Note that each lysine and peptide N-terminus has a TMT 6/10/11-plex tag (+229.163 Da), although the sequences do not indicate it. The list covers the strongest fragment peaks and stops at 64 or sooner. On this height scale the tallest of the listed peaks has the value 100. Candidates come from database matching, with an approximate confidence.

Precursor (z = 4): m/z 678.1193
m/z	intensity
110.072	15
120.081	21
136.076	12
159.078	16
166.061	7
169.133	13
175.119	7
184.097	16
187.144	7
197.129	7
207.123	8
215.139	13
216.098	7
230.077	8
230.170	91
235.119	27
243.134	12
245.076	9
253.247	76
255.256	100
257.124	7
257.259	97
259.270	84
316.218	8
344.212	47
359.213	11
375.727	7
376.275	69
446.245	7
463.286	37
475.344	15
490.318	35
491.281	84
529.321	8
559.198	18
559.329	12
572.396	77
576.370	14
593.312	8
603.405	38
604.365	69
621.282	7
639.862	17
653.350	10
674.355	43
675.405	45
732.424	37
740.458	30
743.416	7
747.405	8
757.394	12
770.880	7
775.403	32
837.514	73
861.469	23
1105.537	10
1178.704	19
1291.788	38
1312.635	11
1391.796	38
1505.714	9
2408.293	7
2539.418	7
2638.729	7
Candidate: ESIDTLDGGTIELALDPHLNK - 0.90
Theoretical neutral mass: 2708.4638 Da; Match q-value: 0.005; Neutral mass: 2708.448 Da; Residues the ladder does not order: L6-D16
Fragment annotation: 110.072 -> immonium H; 216.098 -> internal GGT; 230.077 -> internal DGG; 230.170 -> whole tag; 359.213 -> b1; 376.275 -> y1; 446.245 -> b2; 490.318 -> y2; 559.329 -> b3; 603.405 -> y3; 674.355 -> b4; 740.458 -> y4; 747.405 -> a5; 757.394 -> b5-H2O; 775.403 -> b5; 837.514 -> y5

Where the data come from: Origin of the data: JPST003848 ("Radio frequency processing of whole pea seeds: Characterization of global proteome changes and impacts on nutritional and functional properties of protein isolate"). The sample was prepared from Lathyrus oleraceus subsp. oleraceus. Recorded for this sample: material: seed protein isolate. Peptides were generated by digestion with trypsin. The data come from Q Exactive.